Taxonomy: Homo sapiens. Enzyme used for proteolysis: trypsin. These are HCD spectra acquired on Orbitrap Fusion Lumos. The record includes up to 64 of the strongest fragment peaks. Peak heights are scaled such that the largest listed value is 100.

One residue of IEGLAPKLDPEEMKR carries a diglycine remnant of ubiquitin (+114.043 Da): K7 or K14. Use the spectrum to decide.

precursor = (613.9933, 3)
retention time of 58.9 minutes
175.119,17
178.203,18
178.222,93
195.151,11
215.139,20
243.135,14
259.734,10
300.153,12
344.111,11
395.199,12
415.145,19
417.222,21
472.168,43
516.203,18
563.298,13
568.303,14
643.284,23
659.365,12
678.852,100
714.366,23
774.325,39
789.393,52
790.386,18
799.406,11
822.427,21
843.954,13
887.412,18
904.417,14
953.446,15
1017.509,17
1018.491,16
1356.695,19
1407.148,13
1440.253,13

There is a fit between y(6) at 789.393, y(7) at 904.417 and y(8) at 1017.509 and K7, and none between y(6) at 789.393, y(7) at 904.417 and y(8) at 1017.509 and K14. The answer is K7, corresponding to IEGLAPK(+114.04)LDPEEMKR.

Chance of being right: 99%
Explained peaks: y(1) (175.119), a(2) (215.139), b(2) (243.135), b(3) (300.153), y(6)++ (395.199), y(3)-NH3 (417.222), y(4) (563.298), y(10)++ (678.852), y(11)++ (714.366), y(6) (789.393), y(7) (904.417), y(8) (1017.509), y(10) (1356.695)